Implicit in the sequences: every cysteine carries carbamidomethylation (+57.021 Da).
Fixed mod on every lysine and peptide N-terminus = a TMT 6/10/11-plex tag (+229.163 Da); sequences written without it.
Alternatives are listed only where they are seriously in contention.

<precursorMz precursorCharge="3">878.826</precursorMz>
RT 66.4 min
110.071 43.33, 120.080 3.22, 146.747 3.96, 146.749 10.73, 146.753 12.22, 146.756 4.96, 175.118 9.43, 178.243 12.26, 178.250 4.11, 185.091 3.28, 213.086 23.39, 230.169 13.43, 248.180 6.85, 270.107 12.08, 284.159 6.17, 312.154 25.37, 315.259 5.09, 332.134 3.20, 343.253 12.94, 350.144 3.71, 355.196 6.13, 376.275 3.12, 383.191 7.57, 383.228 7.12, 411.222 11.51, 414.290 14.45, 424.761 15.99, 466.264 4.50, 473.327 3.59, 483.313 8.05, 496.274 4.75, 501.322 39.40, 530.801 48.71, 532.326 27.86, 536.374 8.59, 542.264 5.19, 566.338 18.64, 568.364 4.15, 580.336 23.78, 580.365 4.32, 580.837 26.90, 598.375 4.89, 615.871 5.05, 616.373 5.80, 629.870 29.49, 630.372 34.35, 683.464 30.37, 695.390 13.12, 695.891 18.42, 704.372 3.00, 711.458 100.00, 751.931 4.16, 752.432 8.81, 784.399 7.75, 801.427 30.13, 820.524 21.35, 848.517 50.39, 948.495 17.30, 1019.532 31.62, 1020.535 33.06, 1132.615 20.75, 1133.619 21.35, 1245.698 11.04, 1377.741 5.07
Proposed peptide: LASPIHPDVVMLIAFPGDILMR
ID confidence: almost certain, 99%
Share of listed intensity explained: 86%; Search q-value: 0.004; Protein match: Excitatory amino acid transporter 2 (Slc1a2, P43006); Protein positions: 66-87; Organism: Mus musculus; Precursor neutral mass: 2633.456 Da
Peaks accounted for:
immonium H 110.07
immonium F 120.08
y(1) 175.12
int. SP 185.09
int. PD 213.09
cleaved tag 230.17
int. PGD 270.11
int. PDV 312.15
a(1) 315.26
b(1) 343.25
int. HPD 350.14
int. PGDI 383.19
int. PDVV 411.22
b(2) 414.29
b(6)++ 424.76
a(3) 473.33
b(3)-H2O 483.31
int. PGDIL 496.27
b(3) 501.32
b(8)++ 530.80
y(4) 532.33
int. PDVVM 542.26
b(9)++ 580.34
b(4)-H2O 580.37
b(9)++ isotope 580.84
b(4) 598.38
b(10)++ 629.87
b(10)++ isotope 630.37
a(5) 683.46
b(11)++ 695.39
b(11)++ isotope 695.89
y(6) 704.37
b(5) 711.46
b(12)++ 751.93
y(7)-NH3 784.40
y(7) 801.43
a(6) 820.52
b(6) 848.52
y(8) 948.50
y(9) 1019.53
y(9) isotope 1020.54
y(10) 1132.62
y(10) isotope 1133.62
y(11) 1245.70

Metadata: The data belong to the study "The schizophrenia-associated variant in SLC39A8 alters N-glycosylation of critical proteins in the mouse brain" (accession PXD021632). Sampled organism(s): Mus musculus. Experimental condition: material: cerebral cortex; time: adult; extract: N-glycopeptides (HILIC and multi-lectin enrichment, PNGase F deglycosylated); fraction: 15. The digestion used trypsin. Spectra from Orbitrap Fusion Lumos, fragmentation method HCD.